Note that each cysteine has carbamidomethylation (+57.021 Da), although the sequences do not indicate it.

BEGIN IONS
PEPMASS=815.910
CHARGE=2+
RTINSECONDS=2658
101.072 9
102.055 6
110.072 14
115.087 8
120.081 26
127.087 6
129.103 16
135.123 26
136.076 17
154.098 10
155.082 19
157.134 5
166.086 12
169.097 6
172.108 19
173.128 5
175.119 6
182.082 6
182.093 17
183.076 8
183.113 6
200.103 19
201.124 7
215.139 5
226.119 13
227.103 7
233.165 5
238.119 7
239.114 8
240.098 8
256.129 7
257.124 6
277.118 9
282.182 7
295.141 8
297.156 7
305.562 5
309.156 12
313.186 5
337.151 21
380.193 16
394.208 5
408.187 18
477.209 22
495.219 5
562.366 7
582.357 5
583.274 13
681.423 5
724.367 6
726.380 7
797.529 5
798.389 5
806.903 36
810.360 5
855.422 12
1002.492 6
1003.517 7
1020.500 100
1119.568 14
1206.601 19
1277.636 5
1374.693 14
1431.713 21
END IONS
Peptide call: QAGPASVPLRTEEEF - near certain, 99%
Elemental formula: C71H111N19O25
Theoretical neutral mass: 1629.7999 Da
Matched intensity: 64%
Cleavages seen: 8 of 14
Source protein: Protein disulfide-isomerase A3 (Pdia3, P27773)
Residues: 131-145
Specificity: one end was not made by the enzyme
Order taken from the database: Q1-A2, P8-L9, R10-E14
Peaks accounted for: 101.072 is a1 | 102.055 is Imm-E | 120.081 is Imm-F | 127.087 is internal GP-CO | 155.082 is internal GP | 166.086 is y1 | 169.097 is internal PA | 172.108 is a2 | 182.093 is b2-H2O | 183.076 is b2-NH3 | 200.103 is b2 | 226.119 is internal AGP | 238.119 is internal PAS-H2O | 239.114 is b3-H2O | 240.098 is b3-NH3 | 256.129 is internal PAS | 257.124 is b3 | 277.118 is y2-H2O | 297.156 is internal AGPA | 337.151 is b4-NH3 | 408.187 is b5-NH3 | 495.219 is b6-NH3 | 724.367 is b14-H2O++ | 726.380 is internal PLRTEE | 806.903 is p-H2O++ | 810.360 is y6 | 1002.492 is y8-H2O | 1020.500 is y8 | 1119.568 is y9 | 1206.601 is y10 | 1277.636 is y11 | 1374.693 is y12 | 1431.713 is y13

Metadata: Source species: Mus musculus. The protease used was trypsin. Spectra were acquired by HCD fragmentation.